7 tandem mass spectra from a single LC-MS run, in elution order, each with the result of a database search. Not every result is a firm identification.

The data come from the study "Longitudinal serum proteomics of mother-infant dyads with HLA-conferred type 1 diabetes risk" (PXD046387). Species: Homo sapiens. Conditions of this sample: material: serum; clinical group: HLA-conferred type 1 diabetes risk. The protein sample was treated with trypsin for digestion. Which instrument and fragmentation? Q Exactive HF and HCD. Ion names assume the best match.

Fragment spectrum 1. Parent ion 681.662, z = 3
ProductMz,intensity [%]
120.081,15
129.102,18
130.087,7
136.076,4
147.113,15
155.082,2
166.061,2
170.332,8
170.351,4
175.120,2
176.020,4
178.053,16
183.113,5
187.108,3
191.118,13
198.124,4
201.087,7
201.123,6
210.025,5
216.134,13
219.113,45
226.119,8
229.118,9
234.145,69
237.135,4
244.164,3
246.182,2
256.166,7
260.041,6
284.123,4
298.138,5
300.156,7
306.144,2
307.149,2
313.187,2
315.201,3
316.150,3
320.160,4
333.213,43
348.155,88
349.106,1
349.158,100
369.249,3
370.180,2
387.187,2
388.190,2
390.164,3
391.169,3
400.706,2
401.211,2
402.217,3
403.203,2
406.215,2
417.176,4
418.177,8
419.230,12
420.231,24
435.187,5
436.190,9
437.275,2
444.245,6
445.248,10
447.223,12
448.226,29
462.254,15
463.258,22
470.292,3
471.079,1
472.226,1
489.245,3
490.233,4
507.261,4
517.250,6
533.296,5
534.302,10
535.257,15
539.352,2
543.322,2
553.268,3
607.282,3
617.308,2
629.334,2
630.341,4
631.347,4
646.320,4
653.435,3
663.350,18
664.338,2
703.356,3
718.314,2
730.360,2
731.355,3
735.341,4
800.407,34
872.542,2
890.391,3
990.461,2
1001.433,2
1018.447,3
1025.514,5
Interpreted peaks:
800.407	y7
226.119	b3
1025.514	y9
735.341	b9
198.124	a3
607.282	b7
703.356	y6
1018.447	b12
175.120	y1
543.322	y5
718.314	b9-NH3
1001.433	b12-NH3
400.706	y7(2+)
990.461	a12
Best hit: AGPP[+15.9949]GPNGAPGEPQPC[+57.0215]LTGPR, 0.35

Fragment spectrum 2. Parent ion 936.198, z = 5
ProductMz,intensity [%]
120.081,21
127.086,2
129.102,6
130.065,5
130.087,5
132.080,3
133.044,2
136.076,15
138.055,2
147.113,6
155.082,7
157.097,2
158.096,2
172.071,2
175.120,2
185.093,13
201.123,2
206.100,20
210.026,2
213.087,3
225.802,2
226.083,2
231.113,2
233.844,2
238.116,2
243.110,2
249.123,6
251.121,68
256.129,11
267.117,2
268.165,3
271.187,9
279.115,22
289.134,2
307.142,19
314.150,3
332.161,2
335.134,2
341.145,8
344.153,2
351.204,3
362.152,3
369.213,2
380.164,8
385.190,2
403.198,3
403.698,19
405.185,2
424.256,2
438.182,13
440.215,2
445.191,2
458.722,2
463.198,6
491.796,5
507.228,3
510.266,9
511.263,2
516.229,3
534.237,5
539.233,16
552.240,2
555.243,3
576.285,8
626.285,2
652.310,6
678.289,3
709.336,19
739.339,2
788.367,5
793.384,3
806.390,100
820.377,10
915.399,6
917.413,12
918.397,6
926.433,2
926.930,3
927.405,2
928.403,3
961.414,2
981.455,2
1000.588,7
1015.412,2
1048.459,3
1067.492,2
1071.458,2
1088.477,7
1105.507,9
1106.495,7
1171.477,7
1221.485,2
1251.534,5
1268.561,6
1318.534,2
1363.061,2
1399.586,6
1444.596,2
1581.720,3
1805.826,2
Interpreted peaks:
806.390	y7
251.121	a2
279.115	b2
120.081	Imm-F
403.698	y7(2+)
307.142	y2
709.336	y6
539.233	y4
136.076	Imm-Y
185.093	internal PD-CO
438.182	y3
917.413	y8-NH3
1105.507	y10
380.164	b3
341.145	internal PDQ
155.082	internal PG
1088.477	b10-H2O
1106.495	b10
129.102	y1-H2O
147.113	y1
652.310	y5
1268.561	y11
463.198	b4-H2O
249.123	internal FT
788.367	y7-H2O
534.237	b5-H2O
130.087	y1-NH3
1251.534	y11-NH3
213.087	internal PD
516.229	y9-NH3(2+)
555.243	internal PDQVD
403.198	internal GLTM
268.165	internal PGL
362.152	b3-H2O
231.113	internal FT-H2O
369.213	internal PGLT
243.110	internal NQ
552.240	b5
335.134	internal YGN
133.044	Imm-C(cam)
440.215	internal PDQV
127.086	internal PG-CO
458.722	y8-H2O(2+)
289.134	y2-H2O
626.285	y11-NH3(2+)
172.071	internal GN
Best hit: MFTTAPDQVDKEDEDFQESNKM[+15.9949]HSMN[+0.9840]GFMYGNQPGLTMC[+57.0215]K via the M+1 peak, 0.25; MFTTAPDQVDKEDEDFQESNKMHSM[+15.9949]NGFMYGNQPGLTMC[+57.0215]K via the M+2 peak, 0.15; MFTTAPDQVDKEDEDFQESNKM[+15.9949]HSMNGFMYGNQPGLTMC[+57.0215]K via the M+2 peak, 0.15; MFTTAPDQVDKEDEDFQESNKMHSMNGFM[+15.9949]YGNQPGLTMC[+57.0215]K via the M+2 peak, 0.15

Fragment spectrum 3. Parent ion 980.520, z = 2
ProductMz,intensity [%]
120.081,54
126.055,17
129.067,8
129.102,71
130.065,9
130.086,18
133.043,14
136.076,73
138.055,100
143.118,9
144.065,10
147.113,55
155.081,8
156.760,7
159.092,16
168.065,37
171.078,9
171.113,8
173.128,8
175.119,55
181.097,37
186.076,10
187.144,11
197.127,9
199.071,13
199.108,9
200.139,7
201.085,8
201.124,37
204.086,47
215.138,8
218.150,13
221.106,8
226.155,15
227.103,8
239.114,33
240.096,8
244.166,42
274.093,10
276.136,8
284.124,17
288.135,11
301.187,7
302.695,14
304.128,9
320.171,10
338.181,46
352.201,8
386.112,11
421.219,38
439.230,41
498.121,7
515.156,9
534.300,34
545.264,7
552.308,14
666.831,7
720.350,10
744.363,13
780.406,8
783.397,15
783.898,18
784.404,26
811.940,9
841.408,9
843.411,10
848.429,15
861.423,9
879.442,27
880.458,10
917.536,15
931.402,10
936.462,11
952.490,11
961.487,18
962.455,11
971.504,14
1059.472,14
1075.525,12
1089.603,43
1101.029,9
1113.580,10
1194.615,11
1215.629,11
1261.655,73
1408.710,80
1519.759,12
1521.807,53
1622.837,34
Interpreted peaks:
1408.710	y12
1261.655	y11
175.119	y1
120.081	Imm-F
1521.807	y13
338.181	b3
1089.603	y9
439.230	b4
421.219	b4-H2O
201.124	b2
534.300	b5-H2O
1622.837	y14
848.429	y7
552.308	b5
971.504	p-H2O(2+)
133.043	Imm-C(cam)
320.171	b3-H2O
880.458	y15(2+)
811.940	y14(2+)
173.128	a2
Best hit: SLHTLFGDKLC[+57.0215]T[+27.9949]VATLR, 0.45; SLHTLFGDKLC[+57.0215]TVAT[+27.9949]LR, 0.40
The doubt is over which residue is modified.
Protein's organism: Homo sapiens

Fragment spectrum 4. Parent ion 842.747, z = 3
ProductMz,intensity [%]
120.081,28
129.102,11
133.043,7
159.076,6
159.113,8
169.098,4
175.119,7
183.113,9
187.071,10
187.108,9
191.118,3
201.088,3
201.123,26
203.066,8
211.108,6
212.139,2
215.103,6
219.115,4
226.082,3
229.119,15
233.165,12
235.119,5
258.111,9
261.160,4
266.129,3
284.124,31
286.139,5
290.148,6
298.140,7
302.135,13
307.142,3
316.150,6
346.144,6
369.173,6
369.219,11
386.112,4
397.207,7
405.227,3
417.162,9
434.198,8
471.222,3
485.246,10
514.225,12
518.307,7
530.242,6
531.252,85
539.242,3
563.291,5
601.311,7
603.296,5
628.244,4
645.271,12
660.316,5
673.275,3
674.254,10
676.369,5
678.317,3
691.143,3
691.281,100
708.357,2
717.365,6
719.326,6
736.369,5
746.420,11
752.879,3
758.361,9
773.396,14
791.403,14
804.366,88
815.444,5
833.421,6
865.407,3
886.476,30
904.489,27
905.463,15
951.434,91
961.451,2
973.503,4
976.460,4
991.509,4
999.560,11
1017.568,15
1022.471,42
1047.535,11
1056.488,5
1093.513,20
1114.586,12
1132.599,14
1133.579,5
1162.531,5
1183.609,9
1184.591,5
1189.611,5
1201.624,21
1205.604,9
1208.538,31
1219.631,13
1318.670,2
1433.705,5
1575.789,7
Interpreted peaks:
691.281	y6
951.434	y8
804.366	y7
531.252	y5
1022.471	y9
284.124	internal DSV-H2O
1208.538	y11
886.476	b9-H2O
120.081	Imm-F
904.489	b9
201.123	a2
1201.624	b12-H2O
1093.513	y10
229.119	b2
1017.568	b10
773.396	b8-H2O
791.403	b8
1132.599	b11
302.135	internal DSV
1219.631	b12
514.225	y5-NH3
1114.586	b11-H2O
233.165	internal FI-CO
999.560	b10-H2O
187.071	internal DA
674.254	y6-NH3
417.162	internal DSVD
187.108	internal SV
258.111	internal DAA
159.113	internal SV-CO
434.198	y4
203.066	internal DS
601.311	b12-H2O(2+)
133.043	Imm-C(cam)
298.140	internal LDS-H2O
518.307	internal PHGII
175.119	y1
1575.789	b16
717.365	b14(2+)
159.076	internal GT
346.144	y6(2+)
316.150	internal LDS
215.103	internal VD
211.108	b2-H2O
369.173	b4-H2O
290.148	y2
660.316	b7-H2O
235.119	internal PH
286.139	b3
261.160	internal FI
169.098	internal SV-H2O
673.275	y6-H2O
752.879	b15(2+)
405.227	internal PHGI
678.317	b7
266.129	y5(2+)
708.357	b14-H2O(2+)
Best hit: EVGTPHGIILDSVDAAFIC[+57.0215]PGSS[+27.9949]R, 0.75; EVGTPHGIILDSVDAAFIC[+57.0215]PGS[+27.9949]SR, 0.15
The doubt is over which residue is modified.
Protein's organism: Homo sapiens

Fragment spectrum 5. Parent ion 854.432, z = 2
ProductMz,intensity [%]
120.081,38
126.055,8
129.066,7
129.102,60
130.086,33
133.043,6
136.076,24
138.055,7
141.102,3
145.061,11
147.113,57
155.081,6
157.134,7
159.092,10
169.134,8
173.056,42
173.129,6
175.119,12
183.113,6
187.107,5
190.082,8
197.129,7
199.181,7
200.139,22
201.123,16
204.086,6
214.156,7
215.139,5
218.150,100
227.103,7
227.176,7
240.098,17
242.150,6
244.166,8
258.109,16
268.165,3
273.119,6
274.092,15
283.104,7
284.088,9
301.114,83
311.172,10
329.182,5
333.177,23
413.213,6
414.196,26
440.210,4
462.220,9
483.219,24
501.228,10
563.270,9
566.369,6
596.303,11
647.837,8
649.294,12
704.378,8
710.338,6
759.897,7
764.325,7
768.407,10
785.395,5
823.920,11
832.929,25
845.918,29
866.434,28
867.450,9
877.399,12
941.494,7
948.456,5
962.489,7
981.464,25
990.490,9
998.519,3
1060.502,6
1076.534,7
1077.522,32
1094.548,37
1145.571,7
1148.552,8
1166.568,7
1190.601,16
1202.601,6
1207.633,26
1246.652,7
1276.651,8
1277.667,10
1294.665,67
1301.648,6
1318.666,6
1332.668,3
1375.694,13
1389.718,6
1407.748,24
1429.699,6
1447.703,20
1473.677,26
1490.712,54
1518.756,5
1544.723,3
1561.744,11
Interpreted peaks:
218.150	y2
301.114	b2
1294.665	y11
129.102	y1-H2O
147.113	y1
1490.712	b12
173.056	b1
120.081	Imm-F
1094.548	y9
130.086	y1-NH3
1077.522	y9-NH3
845.918	p-NH3(2+)
866.434	y7
414.196	b3
1473.677	b12-NH3
1207.633	y10
981.464	y8
1407.748	y12
483.219	b4-H2O
333.177	y3
200.139	y2-H2O
1190.601	y10-NH3
201.123	y2-NH3
1375.694	b11
1561.744	b13
145.061	a1
596.303	b5-H2O
768.407	y13(2+)
501.228	b4
311.172	internal QLS-H2O
284.088	b2-NH3
462.220	y4
563.270	y5
1276.651	y11-H2O
704.378	y12(2+)
647.837	y11(2+)
1076.534	y9-H2O
759.897	y13-NH3(2+)
1246.652	b10
283.104	b2-H2O
199.181	internal LL-CO
227.176	internal LL
214.156	internal QL-CO
273.119	a2
710.338	y6
242.150	internal QL
329.182	internal QLS
1544.723	b13-NH3
998.519	b8
Best hit: [+43.0058]-EQLSLLDRFTEDAK, 0.90
Theoretical neutral mass: 1706.8475 Da
Intensity explained: 72%
Protein's organism: Homo sapiens
Order taken from the database: none

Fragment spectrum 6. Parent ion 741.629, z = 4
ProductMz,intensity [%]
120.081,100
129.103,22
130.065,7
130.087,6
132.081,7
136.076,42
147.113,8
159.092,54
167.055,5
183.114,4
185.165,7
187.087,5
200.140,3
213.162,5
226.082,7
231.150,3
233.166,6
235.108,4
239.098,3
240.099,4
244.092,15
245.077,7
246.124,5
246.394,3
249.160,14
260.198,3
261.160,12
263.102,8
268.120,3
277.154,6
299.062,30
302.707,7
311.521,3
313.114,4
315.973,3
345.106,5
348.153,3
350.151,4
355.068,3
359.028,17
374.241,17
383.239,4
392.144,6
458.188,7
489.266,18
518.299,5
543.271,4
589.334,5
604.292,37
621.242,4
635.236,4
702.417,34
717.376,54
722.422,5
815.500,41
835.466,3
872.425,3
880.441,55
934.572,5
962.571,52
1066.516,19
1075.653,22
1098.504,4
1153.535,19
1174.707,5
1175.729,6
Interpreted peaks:
120.081	Imm-F
880.441	y7
717.376	y6
159.092	Imm-W
962.571	b8
136.076	Imm-Y
815.500	b7
604.292	y5
702.417	b6
1075.653	b9
129.103	y1-H2O
1066.516	y8
489.266	y4
374.241	y3
244.092	internal EN
249.160	internal YL-CO
261.160	internal LF
147.113	y1
263.102	internal FD
226.082	internal EN-H2O
458.188	internal LDDN
245.077	internal DE
185.165	internal LV-CO
130.087	y1-NH3
277.154	internal YL
233.166	internal LF-CO
392.144	internal FDE
518.299	b4
589.334	b5
345.106	internal DDN
213.162	internal LV
934.572	a8
235.108	internal FD-CO
350.151	internal WY
348.153	internal EFA
260.198	y2
Best hit: KLEFALLFLVFDENESWYLDDNIK via the M+2 peak, 0.98
Theoretical neutral mass: 2960.4848 Da
Intensity explained: 80%
Protein's organism: Homo sapiens
Order taken from the database: K1-F4, V10-S16

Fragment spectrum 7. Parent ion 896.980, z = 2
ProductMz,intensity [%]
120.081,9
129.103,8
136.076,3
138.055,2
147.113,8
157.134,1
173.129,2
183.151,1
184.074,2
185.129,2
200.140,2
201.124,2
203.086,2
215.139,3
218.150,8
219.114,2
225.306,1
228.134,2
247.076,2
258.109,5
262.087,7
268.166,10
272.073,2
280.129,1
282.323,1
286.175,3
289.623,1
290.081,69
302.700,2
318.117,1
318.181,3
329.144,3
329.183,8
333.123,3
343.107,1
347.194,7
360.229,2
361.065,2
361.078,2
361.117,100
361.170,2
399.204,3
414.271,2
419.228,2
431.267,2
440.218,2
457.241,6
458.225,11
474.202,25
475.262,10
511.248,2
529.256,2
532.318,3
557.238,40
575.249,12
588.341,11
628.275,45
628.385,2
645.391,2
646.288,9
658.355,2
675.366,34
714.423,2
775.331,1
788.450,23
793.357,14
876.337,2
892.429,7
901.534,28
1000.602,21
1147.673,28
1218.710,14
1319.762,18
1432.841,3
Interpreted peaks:
361.117	b3
290.081	b2
628.275	b6-H2O
557.238	b5-H2O
675.366	y6
1147.673	y10
901.534	y8
474.202	b4
788.450	y7
1000.602	y9
1319.762	y12
793.357	b7
1218.710	y11
575.249	b5
588.341	y5
458.225	y4-NH3
268.166	internal ALT-H2O
646.288	b6
120.081	Imm-F
147.113	y1
218.150	y2
129.103	y1-H2O
329.183	y3-H2O
347.194	y3
892.429	b8
262.087	a2
457.241	y4-H2O
258.109	internal QE
333.123	a3
215.139	internal LT
318.181	internal AFV
286.175	internal ALT
329.144	internal QEA
1432.841	y13
203.086	internal MA
272.073	b2-H2O
201.124	y2-NH3
431.267	internal AFVL
185.129	internal AL
360.229	internal FVL
200.140	y2-H2O
419.228	internal TAFV
219.114	internal AF
343.107	b3-H2O
157.134	internal AL-CO
Best hit: [+43.0058]-DMALTAFVLISLQEAK, 0.90
Theoretical neutral mass: 1791.9441 Da
Intensity explained: 91%
Protein's organism: Homo sapiens
Order taken from the database: D1-M2, L12-Q13